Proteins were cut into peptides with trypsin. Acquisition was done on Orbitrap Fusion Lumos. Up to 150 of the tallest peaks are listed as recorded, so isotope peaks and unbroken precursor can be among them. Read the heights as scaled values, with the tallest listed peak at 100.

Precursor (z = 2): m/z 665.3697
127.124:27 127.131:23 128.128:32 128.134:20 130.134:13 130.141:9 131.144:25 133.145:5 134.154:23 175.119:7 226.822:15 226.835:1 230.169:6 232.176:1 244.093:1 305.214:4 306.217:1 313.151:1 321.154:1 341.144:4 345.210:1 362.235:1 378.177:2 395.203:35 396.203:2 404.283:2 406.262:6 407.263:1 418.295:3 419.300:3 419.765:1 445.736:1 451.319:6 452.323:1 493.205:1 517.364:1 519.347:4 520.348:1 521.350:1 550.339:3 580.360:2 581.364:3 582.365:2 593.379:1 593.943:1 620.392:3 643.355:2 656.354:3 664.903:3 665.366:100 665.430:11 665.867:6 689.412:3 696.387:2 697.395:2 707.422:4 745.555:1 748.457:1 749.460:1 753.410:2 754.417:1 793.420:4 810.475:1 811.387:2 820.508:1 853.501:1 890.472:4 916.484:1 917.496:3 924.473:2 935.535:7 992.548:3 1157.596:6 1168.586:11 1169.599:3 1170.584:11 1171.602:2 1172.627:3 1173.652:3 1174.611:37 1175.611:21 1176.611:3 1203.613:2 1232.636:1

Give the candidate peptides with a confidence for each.
[+304.2071]-TITSLDGYR
Confidence: 0.99

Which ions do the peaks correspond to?
ion	m/z
y1 +R	175.119
y3 +GY	395.203
y7	811.387
y8 +I	924.473
b1 +[+304.2071]-T	406.262
b2 +I	519.347
b3 +T	620.392
b4 +S	707.422
b5 +L	820.508
b6 +D	935.535
b7 +G	992.548
y2-17	321.154
y3-17	378.177
y4-17	493.205
b4-18	689.412
prec^2	665.366
whole tag	305.214
reporter	127.124
reporter	127.131
reporter	128.128
reporter	128.134
reporter	130.134
reporter	130.141
reporter	131.144
reporter	133.145
reporter	134.154
whole tag M+1	306.217
y3 M+1	396.203
b1 M+1	407.263
b2 M+1	520.348
prec^2 M+1	665.867

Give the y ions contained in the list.
y1, y3, y7 and y8.